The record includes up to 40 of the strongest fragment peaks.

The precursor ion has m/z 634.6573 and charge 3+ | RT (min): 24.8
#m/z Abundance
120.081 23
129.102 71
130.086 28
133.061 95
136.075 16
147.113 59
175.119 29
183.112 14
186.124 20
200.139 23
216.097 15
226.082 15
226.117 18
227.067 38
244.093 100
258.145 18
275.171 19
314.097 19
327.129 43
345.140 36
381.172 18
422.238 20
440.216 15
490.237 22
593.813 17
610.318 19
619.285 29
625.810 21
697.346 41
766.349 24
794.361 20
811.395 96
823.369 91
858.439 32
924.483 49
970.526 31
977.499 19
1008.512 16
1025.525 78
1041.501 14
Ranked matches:
1. KAHM(+15.99)M(+15.99)EIQINGGTIAQK | uncertain, 60%
Ions assigned: 129.10 y1-H2O, 130.09 y1-NH3, 147.11 y1, 183.11 b2-NH3, 200.14 b2, 258.15 y2-NH3, 275.17 y2
Likely also present: DQTLNSSTFQK (2+), giving 244.09 b2, 345.14 b3, 422.24 y3, 610.32 y5, 697.35 y6, 811.40 y7, 924.48 y8, 1025.53 y9

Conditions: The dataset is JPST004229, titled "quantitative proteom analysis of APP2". Source species: Arabidopsis thaliana. The proteins underwent trypsin digestion. Acquisition: HCD on Orbitrap Exploris 480.